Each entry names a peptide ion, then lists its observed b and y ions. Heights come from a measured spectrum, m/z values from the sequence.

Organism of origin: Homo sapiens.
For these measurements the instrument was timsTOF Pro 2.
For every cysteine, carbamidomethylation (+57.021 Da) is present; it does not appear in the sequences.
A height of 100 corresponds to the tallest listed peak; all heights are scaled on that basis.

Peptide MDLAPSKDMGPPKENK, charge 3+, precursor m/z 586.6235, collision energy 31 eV
360.159 37 b3
390.198 70 y3
431.196 67 b4
615.346 42 y5
615.811 66 y11++
664.337 76 y12++
699.856 73 y13++
712.399 37 y6
756.398 64 y14++
769.420 21 y7
813.911 100 y15++
858.403 40 b8
900.461 30 y8
1015.488 36 y9
1046.464 41 b10

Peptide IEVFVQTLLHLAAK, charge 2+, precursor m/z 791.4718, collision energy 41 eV
243.134 81 b2
342.202 100 b3
402.271 55 y4
489.271 57 b4
539.330 43 y5
588.339 34 b5
652.414 58 y6
716.398 80 b6
765.498 41 y7
817.445 43 b7
866.546 74 y8
930.529 64 b8
994.604 52 y9
1093.673 57 y10
1180.672 66 b10
1240.741 25 y11
1364.794 29 b12
1435.831 51 b13

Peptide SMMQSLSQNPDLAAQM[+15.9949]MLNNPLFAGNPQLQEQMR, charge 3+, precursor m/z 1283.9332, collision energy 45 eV
565.211 19 b5
678.295 35 b6
691.319 27 y5
814.914 100 y14++
893.386 26 b8
928.957 41 y16++
1007.428 20 b9
1029.515 34 y8
1143.557 14 y9
1200.579 20 y10
1224.085 50 y21++
1259.604 51 y22++
1403.629 11 b13
1418.685 28 y12
1586.752 25 y28++
1602.725 35 b15

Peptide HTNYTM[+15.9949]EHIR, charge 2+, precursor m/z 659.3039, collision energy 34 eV
239.114 32 b2
353.157 99 b3
425.262 83 y3
516.220 80 b4
554.305 100 y4
701.340 77 y5
764.303 42 b6
802.388 92 y6
893.346 52 b7
965.451 43 y7
1079.494 45 y8
1143.489 43 b9
1180.542 58 y9

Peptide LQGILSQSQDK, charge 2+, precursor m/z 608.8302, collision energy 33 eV
299.171 51 b3
477.230 100 y4
605.289 63 y5
805.405 78 y7
918.489 68 y8
975.511 58 y9
1103.569 44 y10

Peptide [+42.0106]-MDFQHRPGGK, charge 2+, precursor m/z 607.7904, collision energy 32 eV
289.085 39 b2
358.208 100 y4
436.154 29 b3
514.310 47 y5
564.212 37 b4
651.369 30 y6
701.271 13 b5
779.427 25 y7
857.372 4 b6
926.495 31 y8
954.425 22 b7
1041.522 37 y9

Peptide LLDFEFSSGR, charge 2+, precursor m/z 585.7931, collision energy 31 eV
319.172 12 y3
342.202 44 b3
406.204 27 y4
489.271 44 b4
553.273 34 y5
682.315 45 y6
829.384 60 y7
944.411 100 y8
1057.495 44 y9

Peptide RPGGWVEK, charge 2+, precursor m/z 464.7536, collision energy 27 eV
254.161 74 b2
276.155 63 y2
368.204 52 b4
554.283 83 b5
618.325 60 y5
653.352 100 b6
675.346 77 y6
772.399 40 y7
782.394 70 b7

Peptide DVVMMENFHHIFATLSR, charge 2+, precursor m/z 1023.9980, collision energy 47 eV
375.235 100 y3
694.388 34 y6
807.472 27 y7
944.531 40 y8
1081.590 38 y9
1228.659 40 y10
1602.785 50 y13